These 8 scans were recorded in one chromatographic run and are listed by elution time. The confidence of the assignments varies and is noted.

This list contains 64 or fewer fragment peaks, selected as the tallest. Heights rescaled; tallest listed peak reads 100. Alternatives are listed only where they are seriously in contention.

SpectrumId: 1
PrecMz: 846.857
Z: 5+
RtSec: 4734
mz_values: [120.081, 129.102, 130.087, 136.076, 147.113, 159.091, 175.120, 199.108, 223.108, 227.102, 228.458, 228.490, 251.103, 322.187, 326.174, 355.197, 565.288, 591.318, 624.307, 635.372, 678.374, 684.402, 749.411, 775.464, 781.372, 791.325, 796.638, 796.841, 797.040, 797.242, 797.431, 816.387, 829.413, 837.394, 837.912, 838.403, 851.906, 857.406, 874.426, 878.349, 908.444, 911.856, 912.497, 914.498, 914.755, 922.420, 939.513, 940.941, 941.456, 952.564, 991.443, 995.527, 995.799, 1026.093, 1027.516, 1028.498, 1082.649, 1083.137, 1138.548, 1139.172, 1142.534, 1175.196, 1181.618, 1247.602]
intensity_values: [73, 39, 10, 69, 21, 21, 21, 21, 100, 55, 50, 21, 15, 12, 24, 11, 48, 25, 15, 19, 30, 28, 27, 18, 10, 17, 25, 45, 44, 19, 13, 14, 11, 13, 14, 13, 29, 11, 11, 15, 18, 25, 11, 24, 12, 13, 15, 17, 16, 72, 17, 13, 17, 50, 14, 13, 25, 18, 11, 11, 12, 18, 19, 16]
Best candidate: SYPEVYQERFPTPESAALLFPEKPKPKPQLLMWALK picked at isotope +1 (prob. 0.60) / something unlisted (prob. 0.40)
Ions assigned:
223.108  a2
120.081  imm F
952.564  y16²⁺
136.076  imm Y
1026.093  y17²⁺
796.841  y34⁵⁺ M+1
797.040  y34⁵⁺ M+2
129.102  y1-H2O
684.402  y17³⁺
796.638  y34⁵⁺
1082.649  y18²⁺
326.174  internal PEV
147.113  y1
159.091  imm W
797.242  y34⁵⁺ M+3
635.372  y16³⁺
775.464  y13²⁺
251.103  b2
355.197  internal PEK
1139.172  y19²⁺
130.087  y1-NH3

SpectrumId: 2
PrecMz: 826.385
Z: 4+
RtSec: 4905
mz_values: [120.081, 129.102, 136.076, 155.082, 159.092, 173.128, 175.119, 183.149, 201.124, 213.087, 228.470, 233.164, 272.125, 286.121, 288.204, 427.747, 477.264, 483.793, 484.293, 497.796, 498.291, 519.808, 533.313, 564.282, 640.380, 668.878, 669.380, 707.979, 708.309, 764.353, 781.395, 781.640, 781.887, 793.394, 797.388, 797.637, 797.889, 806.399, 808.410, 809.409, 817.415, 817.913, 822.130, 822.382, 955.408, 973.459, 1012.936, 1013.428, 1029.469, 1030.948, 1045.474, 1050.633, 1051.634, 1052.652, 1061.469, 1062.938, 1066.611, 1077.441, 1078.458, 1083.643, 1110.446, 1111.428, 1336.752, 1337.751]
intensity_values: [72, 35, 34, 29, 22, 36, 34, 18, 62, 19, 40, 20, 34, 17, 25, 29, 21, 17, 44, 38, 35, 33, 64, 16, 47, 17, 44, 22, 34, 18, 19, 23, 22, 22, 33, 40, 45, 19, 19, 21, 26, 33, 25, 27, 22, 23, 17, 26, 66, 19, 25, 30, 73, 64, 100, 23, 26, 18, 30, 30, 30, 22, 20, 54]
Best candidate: QEKRPLFLAPDFDRWLDES[Phospho]DAEM[Oxidation]ELR (prob. 0.80) / something unlisted (prob. 0.20)
Ions assigned:
1061.469  y17-H3PO4²⁺
120.081  imm F
533.313  b9-H2O²⁺
497.796  b8-H2O²⁺
498.291  b8-NH3²⁺
175.119  y1
1110.446  y17²⁺
1083.643  b9
1078.458  y17-CH4SO²⁺
822.382  prec-NH3⁴⁺ M+1
1066.611  b9-NH3
288.204  y2
822.130  prec-NH3⁴⁺
159.092  imm W
955.408  y15-H3PO4²⁺
1111.428  y9-CH4SO
1077.441  y9-H3PO4
764.353  y6
1012.936  y16-H3PO4²⁺
564.282  y4

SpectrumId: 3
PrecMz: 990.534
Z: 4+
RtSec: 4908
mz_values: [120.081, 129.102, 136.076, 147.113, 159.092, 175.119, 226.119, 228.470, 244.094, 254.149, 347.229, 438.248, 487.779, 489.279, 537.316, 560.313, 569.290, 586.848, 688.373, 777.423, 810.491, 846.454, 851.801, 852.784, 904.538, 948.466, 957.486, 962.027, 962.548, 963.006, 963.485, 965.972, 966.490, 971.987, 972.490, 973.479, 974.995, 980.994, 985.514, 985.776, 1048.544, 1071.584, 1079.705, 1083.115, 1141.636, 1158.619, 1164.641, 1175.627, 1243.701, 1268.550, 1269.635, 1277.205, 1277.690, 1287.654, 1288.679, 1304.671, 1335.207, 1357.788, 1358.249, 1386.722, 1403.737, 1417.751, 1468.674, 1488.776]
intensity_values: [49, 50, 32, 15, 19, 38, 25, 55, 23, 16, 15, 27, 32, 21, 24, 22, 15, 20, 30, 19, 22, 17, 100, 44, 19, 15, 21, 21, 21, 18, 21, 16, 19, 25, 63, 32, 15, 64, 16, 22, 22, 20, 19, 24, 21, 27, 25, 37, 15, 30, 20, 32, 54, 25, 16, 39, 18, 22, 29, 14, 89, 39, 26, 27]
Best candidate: RLIMVLAGASEFDPQYNKDATSRPTDNILIPQLIR picked at isotope +3 (prob. 0.55) / something unlisted (prob. 0.45)
Ions assigned:
851.801  y22³⁺
1403.737  b13
120.081  imm F
175.119  y1
136.076  imm Y
1277.205  y22²⁺
1164.641  y20²⁺
1083.115  y19²⁺
962.027  y17²⁺
1141.636  b11
904.538  y16²⁺
1079.705  y9
985.514  prec-NH3⁴⁺
1386.722  b13-NH3

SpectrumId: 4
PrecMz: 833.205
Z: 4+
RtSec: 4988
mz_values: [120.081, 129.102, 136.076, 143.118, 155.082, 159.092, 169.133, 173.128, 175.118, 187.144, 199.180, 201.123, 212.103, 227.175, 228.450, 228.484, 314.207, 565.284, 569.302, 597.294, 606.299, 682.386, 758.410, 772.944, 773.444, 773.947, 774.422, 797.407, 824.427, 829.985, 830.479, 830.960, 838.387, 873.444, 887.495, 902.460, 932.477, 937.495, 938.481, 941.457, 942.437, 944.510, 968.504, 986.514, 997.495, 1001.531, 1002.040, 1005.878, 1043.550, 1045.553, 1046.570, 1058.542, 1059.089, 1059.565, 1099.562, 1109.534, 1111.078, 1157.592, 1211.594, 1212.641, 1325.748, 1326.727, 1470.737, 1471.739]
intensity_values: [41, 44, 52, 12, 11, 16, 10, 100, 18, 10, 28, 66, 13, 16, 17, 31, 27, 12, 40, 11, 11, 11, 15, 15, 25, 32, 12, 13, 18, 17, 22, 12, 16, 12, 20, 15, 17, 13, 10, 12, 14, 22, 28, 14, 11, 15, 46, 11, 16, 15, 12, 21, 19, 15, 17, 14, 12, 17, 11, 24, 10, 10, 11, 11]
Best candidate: SILLATDVASRGLDIPHVDVVVNFDIPTHSK picked at isotope +1 (prob. 0.90)
Ions assigned:
173.128  a2
201.123  b2
129.102  y1-H2O
120.081  imm F
569.302  y5
314.207  b3
944.510  y26³⁺
1058.542  y9
1157.592  y10
1043.550  y29³⁺
902.460  y16²⁺
797.407  y7
1471.739  y13 M+1
682.386  y6
1470.737  y13
1005.878  y28³⁺

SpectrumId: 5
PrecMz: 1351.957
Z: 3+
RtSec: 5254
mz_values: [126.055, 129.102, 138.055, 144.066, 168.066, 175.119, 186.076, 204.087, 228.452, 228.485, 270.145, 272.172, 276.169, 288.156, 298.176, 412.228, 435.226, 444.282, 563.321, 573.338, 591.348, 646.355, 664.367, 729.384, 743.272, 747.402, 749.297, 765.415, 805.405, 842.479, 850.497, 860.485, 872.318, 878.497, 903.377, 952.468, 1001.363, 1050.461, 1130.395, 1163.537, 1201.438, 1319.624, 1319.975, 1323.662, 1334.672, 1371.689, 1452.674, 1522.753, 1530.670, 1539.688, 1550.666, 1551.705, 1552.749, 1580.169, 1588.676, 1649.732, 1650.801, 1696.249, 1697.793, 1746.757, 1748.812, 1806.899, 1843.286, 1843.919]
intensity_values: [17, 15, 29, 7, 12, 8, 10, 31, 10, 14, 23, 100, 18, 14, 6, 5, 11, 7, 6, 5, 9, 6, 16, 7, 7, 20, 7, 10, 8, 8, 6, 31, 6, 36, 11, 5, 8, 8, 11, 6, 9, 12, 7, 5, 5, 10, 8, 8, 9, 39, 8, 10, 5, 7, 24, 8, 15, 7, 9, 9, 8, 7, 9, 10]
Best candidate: STVFKTTIPEEEEEEEEAAGVVVEEELFHQQGT[Phospho]PR (prob. 0.98)
Ions assigned:
272.172  y2
1539.688  y27-H3PO4²⁺
878.497  b8
860.485  b8-H2O
1588.676  y27²⁺
270.145  b3-H2O
747.402  b7-H2O
276.169  internal FK
664.367  b6
288.156  b3
435.226  b4
903.377  y7
765.415  b7
175.119  y1
1050.461  y8
1452.674  y12-H3PO4
805.405  y7-H3PO4
1649.732  y13
1748.812  y14
1550.666  y12
1580.169  y27-NH3²⁺
743.272  internal PEEEEE
444.282  internal KTTI
1806.899  y16-H3PO4
749.297  y6-NH3
563.321  b5
646.355  b6-H2O
1163.537  y9
952.468  y8-H3PO4
412.228  y4-H3PO4

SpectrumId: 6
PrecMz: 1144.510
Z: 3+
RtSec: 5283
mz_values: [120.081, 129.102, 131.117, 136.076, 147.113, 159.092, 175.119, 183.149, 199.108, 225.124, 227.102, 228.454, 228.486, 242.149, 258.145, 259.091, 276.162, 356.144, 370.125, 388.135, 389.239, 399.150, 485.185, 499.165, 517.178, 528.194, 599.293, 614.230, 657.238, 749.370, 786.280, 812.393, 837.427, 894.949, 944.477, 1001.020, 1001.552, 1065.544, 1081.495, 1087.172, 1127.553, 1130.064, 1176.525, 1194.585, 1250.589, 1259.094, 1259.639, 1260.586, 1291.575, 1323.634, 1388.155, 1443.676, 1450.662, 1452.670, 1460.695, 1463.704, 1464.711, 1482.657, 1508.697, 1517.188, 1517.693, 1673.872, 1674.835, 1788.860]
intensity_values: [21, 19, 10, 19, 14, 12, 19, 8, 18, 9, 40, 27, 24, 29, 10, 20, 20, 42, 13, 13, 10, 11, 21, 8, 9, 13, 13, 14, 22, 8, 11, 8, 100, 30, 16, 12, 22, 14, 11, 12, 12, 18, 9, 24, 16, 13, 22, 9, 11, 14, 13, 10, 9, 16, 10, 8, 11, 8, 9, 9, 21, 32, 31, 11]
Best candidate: GDPEEEEEEEEELVDPLTTVREQCEQLEK (prob. 0.99)
Ions assigned:
837.427  y14²⁺
356.144  internal PEE
227.102  internal PE
1673.872  y14
894.949  y15²⁺
242.149  internal QL
1194.585  y20²⁺
657.238  b6
485.185  internal PEEE
1517.693  y25²⁺ M+1
259.091  internal EE
129.102  y1-H2O
199.108  internal PE-CO
1130.064  y19²⁺
1250.589  y21-NH3²⁺
944.477  y16²⁺
1452.670  y24²⁺
1323.634  y22²⁺
147.113  y1
614.230  internal PEEEE
1065.544  y18²⁺
370.125  internal EEE-H2O
528.194  b5
388.135  internal EEE
1259.094  y21²⁺
1388.155  y23²⁺
1001.020  y17²⁺
399.150  b4
786.280  b7
1788.860  y15
1464.711  y12 M+1
258.145  y2-H2O
1443.676  y24-H2O²⁺
389.239  y3
1508.697  y25-NH3²⁺
1517.188  y25²⁺
517.178  internal EEEE
1463.704  y12

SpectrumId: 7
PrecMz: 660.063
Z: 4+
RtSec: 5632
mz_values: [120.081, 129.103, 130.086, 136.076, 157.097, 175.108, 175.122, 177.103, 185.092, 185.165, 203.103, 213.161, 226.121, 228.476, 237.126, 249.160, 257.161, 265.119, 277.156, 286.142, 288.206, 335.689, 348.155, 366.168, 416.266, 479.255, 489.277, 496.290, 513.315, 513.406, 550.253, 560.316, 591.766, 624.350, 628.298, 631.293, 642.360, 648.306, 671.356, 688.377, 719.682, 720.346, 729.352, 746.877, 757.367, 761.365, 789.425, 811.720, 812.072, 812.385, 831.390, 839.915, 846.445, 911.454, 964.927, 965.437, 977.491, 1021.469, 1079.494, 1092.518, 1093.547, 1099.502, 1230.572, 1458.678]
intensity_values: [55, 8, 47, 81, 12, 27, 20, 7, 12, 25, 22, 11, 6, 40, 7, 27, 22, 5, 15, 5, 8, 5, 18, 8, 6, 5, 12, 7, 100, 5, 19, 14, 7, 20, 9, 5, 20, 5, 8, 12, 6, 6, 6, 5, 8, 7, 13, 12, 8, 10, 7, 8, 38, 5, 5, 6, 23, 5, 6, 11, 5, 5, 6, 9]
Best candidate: TTYLVLDEADRMLDMGFEPQIR with an aluminium ion in place of three protons (+23.958 Da) (unlocalised) (prob. 0.90)
Ions assigned:
513.315  y4
136.076  imm Y
120.081  imm F
846.445  y7
175.108  a2
249.160  internal YL-CO
185.165  internal LV-CO
977.491  y8
257.161  y4²⁺
203.103  b2
175.122  y1
642.360  y5
624.350  y5-H2O
348.155  b3-H2O
277.156  internal YL
560.316  b5-H2O
789.425  y6
185.092  b2-H2O
213.161  internal LV
1092.518  y9
812.385  y20³⁺
366.168  b3
288.206  y2
839.915  y14²⁺
237.126  internal TY-CO
831.390  y14-NH3²⁺
496.290  y4-NH3
416.266  y3
965.437  y16-H2O²⁺ M+1
226.121  internal PQ
720.346  y18³⁺
265.119  internal TY
1021.469  y17-H2O²⁺
479.255  b4
964.927  y16-H2O²⁺
746.877  y12²⁺

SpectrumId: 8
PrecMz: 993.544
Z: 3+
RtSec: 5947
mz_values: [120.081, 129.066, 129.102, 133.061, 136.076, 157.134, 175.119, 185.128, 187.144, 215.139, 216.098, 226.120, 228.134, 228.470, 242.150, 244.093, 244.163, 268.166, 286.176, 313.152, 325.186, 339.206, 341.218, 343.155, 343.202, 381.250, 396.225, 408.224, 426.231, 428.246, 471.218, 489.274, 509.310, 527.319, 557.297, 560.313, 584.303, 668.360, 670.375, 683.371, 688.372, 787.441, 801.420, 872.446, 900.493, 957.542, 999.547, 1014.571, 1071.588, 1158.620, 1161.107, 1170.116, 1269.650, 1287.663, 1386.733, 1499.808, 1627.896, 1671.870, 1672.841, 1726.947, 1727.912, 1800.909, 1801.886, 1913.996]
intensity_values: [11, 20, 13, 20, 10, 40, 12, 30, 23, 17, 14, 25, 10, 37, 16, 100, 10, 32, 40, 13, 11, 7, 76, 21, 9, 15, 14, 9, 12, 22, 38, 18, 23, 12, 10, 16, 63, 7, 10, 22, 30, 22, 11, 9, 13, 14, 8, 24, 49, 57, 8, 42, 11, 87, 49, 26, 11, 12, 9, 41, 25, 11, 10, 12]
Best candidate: AITIAGIPQSIIE[Dehydrated]CVKQICVVM[Oxidation]LESPPK (prob. 0.15) / AITIAGIPQS[Dehydrated]IIECVKQICVVM[Oxidation]LESPPK (prob. 0.10) / something unlisted (prob. 0.75)
Ions assigned under the best match:
341.218  y3
1170.116  y21²⁺
157.134  a2
286.176  b3
268.166  b3-H2O
185.128  b2
509.310  b6-H2O
428.246  y4
242.150  internal IAG
381.250  b4-H2O
396.225  internal GIPQ
313.152  internal PQS
129.102  y1-H2O
1913.996  y17
1671.870  y15-H2O
426.231  internal IPQS
527.319  b6
1800.909  y16
670.375  y6
244.163  y2
557.297  y5
1672.841  y15-NH3
1161.107  y21-H2O²⁺
339.206  internal IPQ

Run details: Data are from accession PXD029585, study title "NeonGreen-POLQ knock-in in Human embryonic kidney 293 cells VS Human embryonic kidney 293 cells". The sample under study is from Homo sapiens. Sample details: strain: HEK-293T; material: nuclear extract; extract: mNeonGreen-Trap immunoprecipitation. The digestion used trypsin. Fragment spectra were generated by HCD and measured on Orbitrap Exploris 480.